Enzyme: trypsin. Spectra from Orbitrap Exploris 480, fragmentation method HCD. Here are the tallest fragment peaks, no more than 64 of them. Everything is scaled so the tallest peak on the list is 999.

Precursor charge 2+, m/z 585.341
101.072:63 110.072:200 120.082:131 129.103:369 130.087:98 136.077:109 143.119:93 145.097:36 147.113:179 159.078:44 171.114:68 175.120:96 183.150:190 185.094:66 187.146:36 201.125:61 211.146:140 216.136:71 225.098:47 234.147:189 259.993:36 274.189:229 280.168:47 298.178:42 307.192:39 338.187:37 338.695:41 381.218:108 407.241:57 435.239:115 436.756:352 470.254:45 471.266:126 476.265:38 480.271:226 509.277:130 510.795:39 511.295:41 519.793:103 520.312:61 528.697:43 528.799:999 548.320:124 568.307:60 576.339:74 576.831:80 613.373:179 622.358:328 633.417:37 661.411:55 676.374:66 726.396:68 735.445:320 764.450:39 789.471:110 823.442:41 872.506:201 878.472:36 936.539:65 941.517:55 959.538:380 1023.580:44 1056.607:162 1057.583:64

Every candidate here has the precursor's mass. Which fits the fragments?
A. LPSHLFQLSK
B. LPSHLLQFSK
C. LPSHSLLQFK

Choose B, LPSHLLQFSK.

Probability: 0.99
Fragment ions: y1 = 147.113, y2 = 234.147, y3 = 381.218, y4 = 509.277, y5 = 622.358, y6 = 735.445, y7 = 872.506, y7 2+ = 436.756, y8 = 959.538, y8 2+ = 480.271, y9 2+ = 528.799, b2 = 211.146, b3 = 298.178, b4 = 435.239, b5 = 548.320, b6 = 661.411, b7 = 789.471, b8 = 936.539, b9 = 1023.580, y1-H2O = 129.103, y1-NH3 = 130.087, y2-H2O = 216.136, y8-H2O = 941.517, y8-H2O 2+ = 471.266, y9-H2O 2+ = 519.793, b3-H2O = 280.168, a2 = 183.150, a4 = 407.241, a6 = 633.417, precursor-H2O 2+ = 576.339, precursor-NH3 2+ = 576.831, PS internal = 185.094, SH internal = 225.098, SHL internal = 338.187, Imm-Q = 101.072, Imm-H = 110.072, Imm-F = 120.082